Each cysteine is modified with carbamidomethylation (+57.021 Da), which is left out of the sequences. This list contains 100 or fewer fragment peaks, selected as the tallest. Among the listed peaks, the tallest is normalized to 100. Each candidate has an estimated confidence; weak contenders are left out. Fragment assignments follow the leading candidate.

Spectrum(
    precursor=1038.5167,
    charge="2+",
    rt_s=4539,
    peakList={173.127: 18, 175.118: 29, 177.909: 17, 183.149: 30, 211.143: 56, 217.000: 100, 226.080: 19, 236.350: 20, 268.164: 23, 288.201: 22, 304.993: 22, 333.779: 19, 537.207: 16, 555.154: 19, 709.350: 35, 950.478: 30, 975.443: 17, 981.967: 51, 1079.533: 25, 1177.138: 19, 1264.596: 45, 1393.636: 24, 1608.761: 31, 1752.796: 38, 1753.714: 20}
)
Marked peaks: y1 at 175.12; y2 at 288.20; y5 at 709.35; y7 at 950.48; y8 at 1079.53; y10 at 1264.60; y11 at 1393.64; y13 at 1608.76; y15 at 1752.80; y17²⁺ at 981.97; b2 at 211.14; a2 at 183.15; int(PLG) at 268.16
Candidate: LPLGSSQENAEQLYEELR
Confidence: 99%
PTMs: none; Formula: C89H142N24O33; Theoretical neutral mass: 2075.0171 Da; Error: +0.8 ppm; Matched intensity: 59%; Neutral mass: 2075.019 Da; Order not fixed by the main ion series: G4-S5, S6-Q7, N9-A10, Q12-L13, Y14-E16

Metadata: Proteins were subjected to digestion with trypsin. Instrument and fragmentation method: Q Exactive HF-X, HCD.